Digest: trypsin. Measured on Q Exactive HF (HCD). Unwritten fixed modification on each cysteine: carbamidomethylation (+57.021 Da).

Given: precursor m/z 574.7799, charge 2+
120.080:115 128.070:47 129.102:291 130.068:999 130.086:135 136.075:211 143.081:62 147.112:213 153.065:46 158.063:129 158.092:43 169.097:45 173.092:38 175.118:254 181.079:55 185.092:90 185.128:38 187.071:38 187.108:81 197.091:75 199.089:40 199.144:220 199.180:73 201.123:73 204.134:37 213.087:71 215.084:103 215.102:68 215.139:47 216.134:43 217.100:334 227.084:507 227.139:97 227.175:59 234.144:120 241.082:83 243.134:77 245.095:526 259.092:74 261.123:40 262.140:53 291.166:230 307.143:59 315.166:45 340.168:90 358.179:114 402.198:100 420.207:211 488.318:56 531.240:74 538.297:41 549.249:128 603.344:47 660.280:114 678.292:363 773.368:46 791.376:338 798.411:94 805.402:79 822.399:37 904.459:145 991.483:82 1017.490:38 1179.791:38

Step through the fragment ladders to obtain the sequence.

With a charge of 2+, the precursor at m/z 574.7799 amounts to 1147.545 Da as a neutral molecule.

From a start of water plus a proton (19.018), the y ions read from the C-terminal end:
y1 147.112: +128.094 = K
y2 234.144: +87.032 = S
y3 291.166: +57.022 = G
y4 420.207: +129.041 = E
y5 549.249: +129.042 = E
y6 678.292: +129.043 = E
y7 791.376: +113.084 = L/I
y8 904.459: +113.083 = L/I
y9 991.483: +87.024 = S
MH+ - last y ion: 157.07 = M with the terminal +26.02

b series, N-terminal residue first, counted from a proton (1.007):
b1 158.063: +157.056 = M with the terminal +26.02
b2 245.095: +87.032 = S
b3 358.179: +113.084 = L/I

This spectrum was matched to [Delta:H(2)C(2)]-MSLIEEEGSK, which has a computed mass of 1147.543 Da. These steps cannot tell L from I.

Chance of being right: 0.90
Marked peaks:
  147.112 y1 +K
  234.144 y2 +S
  291.166 y3 +G
  420.207 y4 +E
  549.249 y5 +E
  678.292 y6 +E
  791.376 y7 +I
  904.459 y8 +L
  991.483 y9 +S
  158.063 b1 +[Delta:H(2)C(2)]-M
  245.095 b2 +S
  358.179 b3 +L
  129.102 y1-H2O
  130.086 y1-NH3
  216.134 y2-H2O
  402.198 y4-H2O
  531.240 y5-H2O
  660.280 y6-H2O
  773.368 y7-H2O
  227.084 b2-H2O
  340.168 b3-H2O
  130.068 a1
  217.100 a2
  187.071 EG internal
  199.180 LI-CO internal
  201.123 SL internal
  215.139 IE-CO internal
  227.175 LI internal
  241.082 EE-H2O internal
  243.134 IE internal
  259.092 EE internal